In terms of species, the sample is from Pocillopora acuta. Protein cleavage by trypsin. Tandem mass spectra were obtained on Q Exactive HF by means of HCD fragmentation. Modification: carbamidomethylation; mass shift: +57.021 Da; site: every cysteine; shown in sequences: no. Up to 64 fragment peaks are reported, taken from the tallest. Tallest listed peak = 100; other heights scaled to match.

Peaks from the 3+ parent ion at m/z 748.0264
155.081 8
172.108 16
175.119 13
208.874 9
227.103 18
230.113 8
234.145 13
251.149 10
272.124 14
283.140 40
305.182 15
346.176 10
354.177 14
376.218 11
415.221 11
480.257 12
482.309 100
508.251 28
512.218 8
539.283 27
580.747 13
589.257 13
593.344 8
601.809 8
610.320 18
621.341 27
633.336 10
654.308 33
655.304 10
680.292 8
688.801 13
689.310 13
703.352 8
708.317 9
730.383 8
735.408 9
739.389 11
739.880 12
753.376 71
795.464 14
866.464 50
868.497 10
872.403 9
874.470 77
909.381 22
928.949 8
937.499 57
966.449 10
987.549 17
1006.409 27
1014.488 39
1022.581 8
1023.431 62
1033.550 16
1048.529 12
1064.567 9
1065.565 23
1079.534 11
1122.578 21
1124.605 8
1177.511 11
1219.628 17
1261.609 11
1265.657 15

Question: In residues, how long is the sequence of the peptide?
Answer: 21 amino acid residues.

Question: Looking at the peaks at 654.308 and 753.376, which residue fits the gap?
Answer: The gap comes to 99.068. The residue that fits is valine (V), residue mass 99.068.

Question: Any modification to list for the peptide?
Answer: No, none to report.

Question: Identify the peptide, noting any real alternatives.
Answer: KFESESSNNPGQAIVDYAASK
How sure: 99%

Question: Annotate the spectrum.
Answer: {"y(7)": 753.376, "b(9)": 1023.431, "y(9)": 937.499, "y(8)": 866.464, "internal PGQ": 283.140, "y(6)": 654.308, "b(9)-17": 1006.409, "y(5)": 539.283, "y(10)": 1065.565, "b(8)": 909.381, "y(11)": 1122.578, "y(12)(2+)": 610.320, "y(12)": 1219.628, "y(3)": 305.182, "internal PGQA": 354.177, "y(2)": 234.145, "b(11)-17(2+)": 580.747, "b(11)(2+)": 589.257, "b(13)(2+)": 688.801, "y(10)-17": 1048.529, "b(11)": 1177.511, "y(4)": 376.218, "b(6)": 708.317, "y(12)-17(2+)": 601.809, "internal AAS": 230.113, "internal PG": 155.081, "b(13)-17(2+)": 680.292, "b(9)(2+)": 512.218}

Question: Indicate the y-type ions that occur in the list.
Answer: y2, y3, y4, y5, y6, y7, y8, y9, y10, y11 and y12.